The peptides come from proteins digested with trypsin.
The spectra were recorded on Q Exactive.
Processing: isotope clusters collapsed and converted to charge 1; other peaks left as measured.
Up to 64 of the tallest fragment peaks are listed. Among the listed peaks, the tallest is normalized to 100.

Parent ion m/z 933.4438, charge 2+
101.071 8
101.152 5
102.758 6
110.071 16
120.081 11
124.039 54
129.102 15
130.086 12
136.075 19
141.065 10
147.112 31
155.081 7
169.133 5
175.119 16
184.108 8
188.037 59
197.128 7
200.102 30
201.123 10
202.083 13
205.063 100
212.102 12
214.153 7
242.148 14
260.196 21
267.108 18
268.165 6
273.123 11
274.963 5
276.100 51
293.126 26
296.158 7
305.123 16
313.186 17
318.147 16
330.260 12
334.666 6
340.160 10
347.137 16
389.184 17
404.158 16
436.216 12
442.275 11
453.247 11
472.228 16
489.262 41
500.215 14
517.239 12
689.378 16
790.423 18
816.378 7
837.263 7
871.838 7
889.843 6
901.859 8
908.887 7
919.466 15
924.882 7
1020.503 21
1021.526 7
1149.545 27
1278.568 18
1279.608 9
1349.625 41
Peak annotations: 147.112 (y1 +K), 260.196 (y2 +I), 489.262 (y4 +ND), 689.378 (y6 +TV), 790.423 (y7 +T), 919.466 (y8 +E), 1020.503 (y9 +T), 1149.545 (y10 +E), 1349.625 (y12 +AE), 205.063 (b2 +GM(+15.99)), 276.100 (b3 +A), 404.158 (b4 +Q), 517.239 (b5 +L), 129.102 (y1-H2O), 130.086 (y1-NH3), 472.228 (y4-NH3), 141.065 (b2-CH4SO), 212.102 (b3-CH4SO), 340.160 (b4-CH4SO), 500.215 (b5-NH3), 200.102 (internal-AQ), 201.123 (internal-TV), 214.153 (internal-QL-CO), 242.148 (internal-QL), 313.186 (internal-AQL), 347.137 (internal-M(+15.99)AQ), 101.071 (imm Q)
Match: GM(+15.99)AQLAEETETTVNDIK
Confidence: confident
PTMs: oxidation on M2
Calculated monoisotopic mass: 1864.8724 Da
Error: +0.3 ppm
Backbone bonds with an ion: 12 of 16
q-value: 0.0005
Order not fixed by the main ion series: G1-M2, A6-E7, T12-V13, N14-D15